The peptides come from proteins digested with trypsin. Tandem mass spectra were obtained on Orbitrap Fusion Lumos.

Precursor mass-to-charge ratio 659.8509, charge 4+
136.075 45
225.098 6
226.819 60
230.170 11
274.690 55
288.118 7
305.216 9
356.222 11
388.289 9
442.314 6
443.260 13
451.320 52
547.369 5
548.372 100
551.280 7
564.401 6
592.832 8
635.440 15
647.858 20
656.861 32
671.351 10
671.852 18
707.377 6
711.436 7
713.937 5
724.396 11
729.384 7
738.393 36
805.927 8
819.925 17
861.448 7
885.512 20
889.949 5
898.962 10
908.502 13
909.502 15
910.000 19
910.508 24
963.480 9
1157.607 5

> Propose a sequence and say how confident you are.
* SHLK[TMTpro]DPTTQYYTGEYPK[TMTpro] (99%)

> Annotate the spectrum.
548.372	y2
274.690	y2 2+
451.320	y1
136.075	immonium Y
738.393	b10 2+
656.861	b9 2+
885.512	b5
647.858	b9-H2O 2+
819.925	b11 2+
443.260	b5 2+
356.222	y3 2+
898.962	b13 2+
305.216	whole tag
963.480	b14 2+
592.832	b8 2+
711.436	y3
288.118	TGE internal
861.448	b12-H2O 2+
729.384	b10-H2O 2+
225.098	b2
889.949	b13-H2O 2+